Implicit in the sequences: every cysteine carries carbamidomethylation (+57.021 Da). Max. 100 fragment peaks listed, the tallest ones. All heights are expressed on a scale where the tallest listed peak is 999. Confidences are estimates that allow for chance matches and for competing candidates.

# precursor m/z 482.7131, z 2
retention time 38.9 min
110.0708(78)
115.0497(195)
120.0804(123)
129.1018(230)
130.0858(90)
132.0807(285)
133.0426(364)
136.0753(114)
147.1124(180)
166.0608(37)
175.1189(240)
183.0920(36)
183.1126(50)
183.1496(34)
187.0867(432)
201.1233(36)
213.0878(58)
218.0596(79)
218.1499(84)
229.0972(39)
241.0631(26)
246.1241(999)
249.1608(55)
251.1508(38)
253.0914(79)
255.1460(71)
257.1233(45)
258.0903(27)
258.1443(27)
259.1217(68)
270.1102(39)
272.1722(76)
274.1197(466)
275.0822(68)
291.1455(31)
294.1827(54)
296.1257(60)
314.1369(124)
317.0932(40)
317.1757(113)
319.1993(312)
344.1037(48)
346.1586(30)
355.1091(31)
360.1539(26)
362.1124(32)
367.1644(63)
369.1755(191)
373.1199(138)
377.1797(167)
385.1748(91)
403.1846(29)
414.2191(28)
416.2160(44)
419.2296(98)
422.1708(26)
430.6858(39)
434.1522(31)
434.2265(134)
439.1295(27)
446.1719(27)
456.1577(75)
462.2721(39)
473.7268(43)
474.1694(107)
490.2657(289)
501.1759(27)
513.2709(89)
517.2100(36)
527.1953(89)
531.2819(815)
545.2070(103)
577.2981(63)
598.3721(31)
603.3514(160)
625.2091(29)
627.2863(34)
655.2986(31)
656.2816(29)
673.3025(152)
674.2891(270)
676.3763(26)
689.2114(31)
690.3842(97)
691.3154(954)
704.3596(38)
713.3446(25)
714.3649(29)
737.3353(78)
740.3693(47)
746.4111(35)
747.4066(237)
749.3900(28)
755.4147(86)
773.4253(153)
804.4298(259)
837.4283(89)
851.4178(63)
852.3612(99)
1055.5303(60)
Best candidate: SWCPDTAK, 99%
PTMs: only the fixed ones | Calculated mass: 963.4120 Da | Error: -0.4 ppm | Share of listed intensity explained: 49% | Bonds covered: 6 of 7 | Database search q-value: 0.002 | Protein: ADF-H domain-containing protein (g.13222, A0A1B6F2Z6) | Order not shown by the fragments: S1-W2
Fragment ions:
  129.1018 y1-H2O
  130.0858 y1-NH3
  133.0426 imm C(cam)
  147.1124 y1
  201.1233 y2-NH3
  218.1499 y2
  246.1241 a2
  274.1197 b2
  296.1257 internal-PDT-H2O
  314.1369 internal-PDT
  319.1993 y3
  346.1586 y6 2+
  373.1199 internal-CPD
  385.1748 internal-PDTA
  416.2160 y4-H2O
  430.6858 y7-NH3 2+
  434.1522 b3
  434.2265 y4
  474.1694 internal-CPDT
  513.2709 y5-H2O
  531.2819 y5
  673.3025 y6-H2O
  674.2891 y6-NH3
  691.3154 y6

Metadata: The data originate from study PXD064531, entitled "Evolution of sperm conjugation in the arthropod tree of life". Experimental condition: organism: Cuerna striata; material: spermatostyles (pooled from several males); extract: SDS-PAGE gel slice, in-gel tryptic digest; fraction: gel slice 4. Proteins were subjected to digestion with trypsin. The experiment used Orbitrap Fusion Lumos as its mass spectrometer.